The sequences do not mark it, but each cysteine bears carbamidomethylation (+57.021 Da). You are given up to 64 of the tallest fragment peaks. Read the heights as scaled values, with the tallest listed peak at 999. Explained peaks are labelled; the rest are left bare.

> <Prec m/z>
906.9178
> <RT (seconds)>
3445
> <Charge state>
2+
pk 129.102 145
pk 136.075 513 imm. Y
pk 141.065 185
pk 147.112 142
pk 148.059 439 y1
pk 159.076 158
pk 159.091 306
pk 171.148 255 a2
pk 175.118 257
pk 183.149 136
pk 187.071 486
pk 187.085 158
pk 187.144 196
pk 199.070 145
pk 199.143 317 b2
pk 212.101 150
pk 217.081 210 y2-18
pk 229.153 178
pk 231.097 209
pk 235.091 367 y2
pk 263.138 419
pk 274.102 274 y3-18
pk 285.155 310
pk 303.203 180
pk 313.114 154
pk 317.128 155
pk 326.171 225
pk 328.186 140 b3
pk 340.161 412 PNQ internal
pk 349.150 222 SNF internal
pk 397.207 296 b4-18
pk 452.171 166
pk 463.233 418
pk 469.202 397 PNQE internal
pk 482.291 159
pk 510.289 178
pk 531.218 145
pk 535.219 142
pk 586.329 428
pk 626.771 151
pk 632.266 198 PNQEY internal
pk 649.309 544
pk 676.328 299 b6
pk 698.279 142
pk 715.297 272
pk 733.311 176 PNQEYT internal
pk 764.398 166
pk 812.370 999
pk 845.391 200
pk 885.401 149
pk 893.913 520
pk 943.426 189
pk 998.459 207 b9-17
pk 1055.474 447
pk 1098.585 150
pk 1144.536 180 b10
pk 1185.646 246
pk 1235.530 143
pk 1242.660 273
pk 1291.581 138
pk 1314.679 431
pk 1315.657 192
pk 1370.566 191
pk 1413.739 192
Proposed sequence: VVESNFPNQEYTLGSE, probable
Mass error: -0.2 ppm | Cleavages seen: 6 of 15 | Measured neutral mass: 1811.821 Da | Order not fixed by the main ion series: S4-F6, P7-E10, Y11-G14

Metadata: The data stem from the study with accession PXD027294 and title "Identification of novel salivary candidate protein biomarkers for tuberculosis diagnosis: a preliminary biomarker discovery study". Sample organism: Homo sapiens. Saliva from people presenting with symptoms suggestive of tuberculosis was profiled by label-free shotgun proteomics to find candidate diagnostic protein biomarkers. Eleven confirmed TB cases were age-matched with eleven patients with other respiratory diseases, and pooled TB and non-TB samples were also run. The sample: material: saliva. Digestion was done with trypsin. Run on Q Exactive, fragmented with HCD.